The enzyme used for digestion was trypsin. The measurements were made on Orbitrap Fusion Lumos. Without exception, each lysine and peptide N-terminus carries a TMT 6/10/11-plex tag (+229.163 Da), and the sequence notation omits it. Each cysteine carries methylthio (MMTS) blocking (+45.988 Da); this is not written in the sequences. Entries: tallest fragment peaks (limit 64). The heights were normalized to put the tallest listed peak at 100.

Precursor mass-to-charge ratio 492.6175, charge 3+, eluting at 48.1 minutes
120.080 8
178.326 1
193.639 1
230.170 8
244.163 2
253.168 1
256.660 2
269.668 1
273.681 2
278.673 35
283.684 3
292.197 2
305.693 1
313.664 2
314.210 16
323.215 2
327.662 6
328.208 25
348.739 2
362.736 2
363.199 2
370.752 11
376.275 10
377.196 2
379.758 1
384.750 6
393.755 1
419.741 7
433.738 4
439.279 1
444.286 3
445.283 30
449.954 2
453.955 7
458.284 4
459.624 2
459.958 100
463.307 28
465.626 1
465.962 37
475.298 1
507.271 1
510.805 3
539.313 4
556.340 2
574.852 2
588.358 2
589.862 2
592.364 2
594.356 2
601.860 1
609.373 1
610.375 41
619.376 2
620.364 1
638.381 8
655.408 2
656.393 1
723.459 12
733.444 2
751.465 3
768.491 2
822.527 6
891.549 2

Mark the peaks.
{"y1+": 376.275, "y2+": 463.307, "y3+": 610.375, "y3++": 305.693, "y4+": 723.459, "y5+": 822.527, "b1++": 193.639, "b2++": 244.163, "b3++": 327.662, "b4++": 377.196, "b5++": 433.738, "b6++": 507.271, "y3-H2O+": 592.364, "y6-H3PO4+": 891.549, "b3-H3PO4+": 556.340, "b3-H3PO4++": 278.673, "b4-H3PO4+": 655.408, "b4-H3PO4++": 328.208, "b5-H3PO4+": 768.491, "b5-H3PO4++": 384.750, "b6-H3PO4++": 458.284, "p-H3PO4+++": 459.958, "imm(F)": 120.080, "whole tag": 230.170}

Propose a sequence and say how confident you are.
RTS(ph)VLFSK
Confidence in the match: fairly confident, 95%

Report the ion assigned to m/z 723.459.
Peak m/z 723.459 -> y4+: the last 4 residues (LFSK), charge 1+.